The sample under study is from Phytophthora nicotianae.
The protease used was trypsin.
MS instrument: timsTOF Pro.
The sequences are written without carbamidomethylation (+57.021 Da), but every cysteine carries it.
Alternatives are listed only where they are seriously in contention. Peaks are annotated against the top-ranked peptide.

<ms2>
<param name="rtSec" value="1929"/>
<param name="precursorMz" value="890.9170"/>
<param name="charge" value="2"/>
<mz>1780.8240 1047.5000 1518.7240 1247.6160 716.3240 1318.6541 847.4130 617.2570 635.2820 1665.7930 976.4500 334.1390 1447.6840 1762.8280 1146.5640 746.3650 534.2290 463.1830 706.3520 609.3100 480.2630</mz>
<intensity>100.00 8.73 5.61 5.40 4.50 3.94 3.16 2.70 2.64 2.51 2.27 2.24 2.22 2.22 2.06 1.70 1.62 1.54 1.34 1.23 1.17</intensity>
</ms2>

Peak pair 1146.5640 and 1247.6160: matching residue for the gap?
The residue matching the gap of 101.0520 is threonine (T), residue mass 101.0477.

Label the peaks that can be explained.
334.1390 → b3
463.1830 → b4
480.2630 → y3
534.2290 → b5
609.3100 → y4
617.2570 → b6-H2O
716.3240 → b7-H2O
746.3650 → y5
847.4130 → y6
976.4500 → y7
1047.5000 → y8
1146.5640 → y9
1247.6160 → y10
1318.6541 → y11
1447.6840 → y12
1518.7240 → y13
1665.7930 → y14
1780.8240 → precursor

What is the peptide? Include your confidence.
{"DFAEATVAETHEFWK": "99%"}